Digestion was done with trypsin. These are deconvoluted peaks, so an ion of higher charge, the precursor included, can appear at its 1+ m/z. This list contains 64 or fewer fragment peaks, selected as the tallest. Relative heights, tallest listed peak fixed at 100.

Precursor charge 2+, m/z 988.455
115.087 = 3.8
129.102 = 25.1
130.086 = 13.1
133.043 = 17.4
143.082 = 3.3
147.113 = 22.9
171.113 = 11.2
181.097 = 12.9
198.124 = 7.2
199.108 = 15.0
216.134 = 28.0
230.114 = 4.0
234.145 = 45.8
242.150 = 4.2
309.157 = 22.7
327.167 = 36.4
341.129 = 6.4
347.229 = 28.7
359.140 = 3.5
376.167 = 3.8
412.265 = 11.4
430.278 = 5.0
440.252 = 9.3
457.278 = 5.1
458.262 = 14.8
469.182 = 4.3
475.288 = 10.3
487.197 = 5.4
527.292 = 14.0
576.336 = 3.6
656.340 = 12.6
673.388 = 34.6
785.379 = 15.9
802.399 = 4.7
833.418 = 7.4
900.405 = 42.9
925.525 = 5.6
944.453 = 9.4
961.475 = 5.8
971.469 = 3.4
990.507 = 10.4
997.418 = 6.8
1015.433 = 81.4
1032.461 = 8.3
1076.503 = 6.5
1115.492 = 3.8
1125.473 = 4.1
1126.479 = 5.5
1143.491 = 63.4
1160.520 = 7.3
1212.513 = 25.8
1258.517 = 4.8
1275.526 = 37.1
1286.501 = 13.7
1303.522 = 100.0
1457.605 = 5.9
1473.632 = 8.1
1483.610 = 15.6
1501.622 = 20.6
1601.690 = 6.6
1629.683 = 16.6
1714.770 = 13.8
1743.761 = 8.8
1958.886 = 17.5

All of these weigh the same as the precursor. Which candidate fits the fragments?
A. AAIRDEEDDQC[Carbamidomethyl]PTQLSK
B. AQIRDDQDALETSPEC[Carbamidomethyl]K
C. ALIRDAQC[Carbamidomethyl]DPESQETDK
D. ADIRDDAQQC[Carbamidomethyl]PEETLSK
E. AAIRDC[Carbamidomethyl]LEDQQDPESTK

AAIRDEEDDQC[Carbamidomethyl]PTQLSK, candidate A.

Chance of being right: 99%
Labelled peaks: {"115.09": "a2", "129.10": "y1-H2O", "130.09": "y1-NH3", "133.04": "imm. C(cam)", "143.08": "b2", "147.11": "y1", "171.11": "internal PT-CO", "181.10": "internal PT-H2O", "199.11": "internal PT", "216.13": "y2-H2O", "230.11": "internal TQ", "234.15": "y2", "242.15": "internal QL", "309.16": "internal PTQ-H2O", "327.17": "internal PTQ", "341.13": "internal C[Carbamidomethyl]PT-H2O", "347.23": "y3", "359.14": "internal C[Carbamidomethyl]PT", "412.27": "b4", "440.25": "internal PTQL", "457.28": "y4-H2O", "458.26": "y4-NH3", "475.29": "y4", "487.20": "internal QC[Carbamidomethyl]PT", "527.29": "b5", "576.34": "y5", "656.34": "b6", "673.39": "y6", "785.38": "b7", "833.42": "y7", "900.41": "b8", "944.45": "y8-NH3", "961.48": "y8", "997.42": "b9-H2O", "1015.43": "b9", "1076.50": "y9", "1115.49": "a10", "1125.47": "b10-H2O", "1126.48": "b10-H2O M+1", "1143.49": "b10", "1275.53": "a11", "1286.50": "b11-NH3", "1303.52": "b11", "1473.63": "a13", "1483.61": "b13-H2O", "1501.62": "b13", "1601.69": "a14", "1629.68": "b14"}